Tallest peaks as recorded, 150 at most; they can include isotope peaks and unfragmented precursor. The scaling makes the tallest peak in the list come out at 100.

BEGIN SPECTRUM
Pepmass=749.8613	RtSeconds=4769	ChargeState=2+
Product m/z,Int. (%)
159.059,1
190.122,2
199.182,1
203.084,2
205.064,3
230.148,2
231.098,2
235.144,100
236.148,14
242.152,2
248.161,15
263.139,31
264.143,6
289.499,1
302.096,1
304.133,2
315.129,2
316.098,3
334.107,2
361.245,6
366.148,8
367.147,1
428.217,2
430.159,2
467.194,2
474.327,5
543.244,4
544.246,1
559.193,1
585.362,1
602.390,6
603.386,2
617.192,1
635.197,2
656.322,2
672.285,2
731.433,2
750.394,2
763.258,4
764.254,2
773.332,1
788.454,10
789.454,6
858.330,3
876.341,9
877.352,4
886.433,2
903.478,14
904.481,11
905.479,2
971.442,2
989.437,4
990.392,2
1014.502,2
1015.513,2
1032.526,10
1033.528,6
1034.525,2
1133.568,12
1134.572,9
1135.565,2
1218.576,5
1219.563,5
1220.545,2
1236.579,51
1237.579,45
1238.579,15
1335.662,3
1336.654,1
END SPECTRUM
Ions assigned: 235.144 [a2]; 1236.579 [y11]; 1237.579 [y11 isotope]; 263.139 [b2]; 1238.579 [y11 2nd isotope]; 248.161 [y2]; 236.148 [a2 isotope]; 903.478 [y8]; 1133.568 [y10]; 904.481 [y8 isotope]; 1032.526 [y9]; 788.454 [y7]; 1134.572 [y10 isotope]; 366.148 [b3]; 1033.528 [y9 isotope]; 361.245 [y3]; 789.454 [y7 isotope]; 264.143 [b2 isotope]; 602.390 [y5]; 474.327 [y4]; 1218.576 [y11-H2O]; 1219.563 [y11-NH3]; 1335.662 [y12]; 316.098 [internal CTE-H2O]; 205.064 [internal CT]; 430.159 [internal DGEQ]; 203.084 [internal VC]; 467.194 [b4]; 304.133 [internal VCT]; 905.479 [y8 2nd isotope]; 315.129 [internal GEQ]; 1014.502 [y9-H2O]; 731.433 [y6]; 1034.525 [y9 2nd isotope]; 334.107 [internal CTE]; 230.148 [y2-H2O]; 1015.513 [y9-H2O isotope]; 242.152 [internal QL]; 231.098 [internal TE]; 428.217 [internal GEQL]; 1336.654 [y12 isotope]; 302.096 [internal EDG]; 585.362 [y5-NH3]
Sequences that fit:
* YVCTEDGEQLITK (99%)
Molecular formula: C64H103N15O24S
Theoretical neutral mass: 1497.7021 Da
Bonds covered: 11 of 12
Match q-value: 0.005
From protein: SAHS4 (RvY_02365-1, A0A1D1UN89)
Residues: 118-130
Observed mass: 1497.708 Da

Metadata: The study's record names Ramazzottius varieornatus and Hypsibius exemplaris. Experimental condition: material: storage cells; treatment: starved 48 h. For digestion, trypsin was used. Instrument and fragmentation method: Orbitrap Exploris 480, HCD.